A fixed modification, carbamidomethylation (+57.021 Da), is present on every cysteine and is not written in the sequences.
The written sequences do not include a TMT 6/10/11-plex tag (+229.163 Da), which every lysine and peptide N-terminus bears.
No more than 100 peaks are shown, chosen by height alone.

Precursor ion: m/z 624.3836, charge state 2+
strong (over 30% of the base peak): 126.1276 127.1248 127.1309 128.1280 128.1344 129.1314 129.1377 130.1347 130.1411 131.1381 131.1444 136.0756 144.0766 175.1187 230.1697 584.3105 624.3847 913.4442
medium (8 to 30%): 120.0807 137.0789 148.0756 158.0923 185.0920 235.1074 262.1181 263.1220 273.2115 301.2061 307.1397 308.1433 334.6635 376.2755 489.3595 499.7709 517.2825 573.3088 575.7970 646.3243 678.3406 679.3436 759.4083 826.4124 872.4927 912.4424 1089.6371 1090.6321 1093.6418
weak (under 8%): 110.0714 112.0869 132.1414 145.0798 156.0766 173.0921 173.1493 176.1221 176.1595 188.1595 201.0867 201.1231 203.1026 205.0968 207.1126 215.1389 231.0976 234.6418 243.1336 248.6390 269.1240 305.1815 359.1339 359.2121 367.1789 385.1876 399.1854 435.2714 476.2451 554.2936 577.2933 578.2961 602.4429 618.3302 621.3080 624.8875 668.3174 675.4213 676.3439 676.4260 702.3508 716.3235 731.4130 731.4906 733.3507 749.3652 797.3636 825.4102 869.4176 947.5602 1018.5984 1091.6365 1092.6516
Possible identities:
  ASEEILK, probability 0.90
Monoisotopic mass: 1246.7538 Da | Mass error: -1.0 ppm | Intensity explained: 53% | Bonds covered: 5 of 6 | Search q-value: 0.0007 | Protein: Protein SET (Set, P53997) | Neutral mass: 1246.753 Da | Order not fixed by the main ion series: S2-E3
Peak annotations:
reporter ion: 126.1276
reporter ion: 127.1248
reporter ion: 127.1309
reporter ion: 128.1280
reporter ion: 128.1344
reporter ion: 129.1314
reporter ion: 129.1377
reporter ion: 130.1347
reporter ion: 130.1411
reporter ion: 131.1381
reporter ion: 131.1444
reporter ion isotope: 132.1414
tag ion: 230.1697
a1: 273.2115
b1: 301.2061
y1: 376.2755
y2: 489.3595
b3: 517.2825
y3: 602.4429
a4: 618.3302
precursor++: 624.3847
precursor++ isotope: 624.8875
b4: 646.3243
a5: 731.4130
y4: 731.4906
b5: 759.4083
b6: 872.4927
y6: 947.5602

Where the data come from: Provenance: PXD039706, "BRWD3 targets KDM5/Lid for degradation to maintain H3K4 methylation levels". The sample under study is from Drosophila melanogaster. Experimental condition: material: embryos; time: 18-24 h after egg laying; extract: anti-HA immunoprecipitation; mixed conditions: BRWD3-HA IP and Oregon-R control IP, 3 replicates each. Protein cleavage by trypsin. How were the spectra acquired? On Orbitrap Fusion, using HCD.